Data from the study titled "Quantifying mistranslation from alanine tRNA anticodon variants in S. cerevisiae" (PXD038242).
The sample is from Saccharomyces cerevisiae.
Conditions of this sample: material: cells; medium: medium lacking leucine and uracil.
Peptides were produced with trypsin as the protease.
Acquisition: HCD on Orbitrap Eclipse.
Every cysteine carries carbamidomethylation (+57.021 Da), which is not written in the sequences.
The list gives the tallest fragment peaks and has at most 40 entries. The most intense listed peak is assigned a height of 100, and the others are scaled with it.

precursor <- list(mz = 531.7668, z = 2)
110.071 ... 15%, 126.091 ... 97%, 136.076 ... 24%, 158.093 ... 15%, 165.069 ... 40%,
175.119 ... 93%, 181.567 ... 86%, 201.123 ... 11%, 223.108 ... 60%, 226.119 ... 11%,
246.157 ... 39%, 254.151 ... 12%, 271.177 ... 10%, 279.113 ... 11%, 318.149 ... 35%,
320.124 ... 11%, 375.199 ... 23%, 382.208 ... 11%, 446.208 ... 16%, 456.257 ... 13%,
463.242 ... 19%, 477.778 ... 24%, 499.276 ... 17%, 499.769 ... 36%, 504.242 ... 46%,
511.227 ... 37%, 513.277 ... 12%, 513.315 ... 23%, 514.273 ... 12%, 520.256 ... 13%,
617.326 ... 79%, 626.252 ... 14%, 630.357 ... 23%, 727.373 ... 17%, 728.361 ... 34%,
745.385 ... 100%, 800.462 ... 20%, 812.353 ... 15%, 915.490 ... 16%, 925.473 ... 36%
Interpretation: M[Oxidation]K[Acetyl]QLEEAR (prob. 0.99)
Theoretical neutral mass: 1061.5175 Da | Backbone bonds with an ion: 7 of 7 | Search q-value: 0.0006 | Protein: Binder of USO1 and GRH1 protein 1 (BUG1, Q12191) | Measured neutral mass: 1061.519 Da | Order not shown by the fragments: none
Ion assignments:
110.071 ... 15% = ?, 126.091 ... 97% = Imm-K(ac)-NH3, 136.076 ... 24% = ?, 158.093 ... 15% = y1-NH3, 165.069 ... 40% = ?,
175.119 ... 93% = y1, 181.567 ... 86% = ?, 201.123 ... 11% = ?, 223.108 ... 60% = ?, 226.119 ... 11% = ?,
246.157 ... 39% = y2, 254.151 ... 12% = b2-CH4SO, 271.177 ... 10% = ?, 279.113 ... 11% = ?, 318.149 ... 35% = b2,
320.124 ... 11% = ?, 375.199 ... 23% = y3, 382.208 ... 11% = b3-CH4SO, 446.208 ... 16% = b3, 456.257 ... 13% = ?,
463.242 ... 19% = ?, 477.778 ... 24% = ?, 499.276 ... 17% = ?, 499.769 ... 36% = precursor-CH4SO++, 504.242 ... 46% = y4,
511.227 ... 37% = ?, 513.277 ... 12% = ?, 513.315 ... 23% = ?, 514.273 ... 12% = ?, 520.256 ... 13% = ?,
617.326 ... 79% = y5, 626.252 ... 14% = ?, 630.357 ... 23% = ?, 727.373 ... 17% = y6-H2O, 728.361 ... 34% = y6-NH3,
745.385 ... 100% = y6, 800.462 ... 20% = ?, 812.353 ... 15% = ?, 915.490 ... 16% = y7, 925.473 ... 36% = ?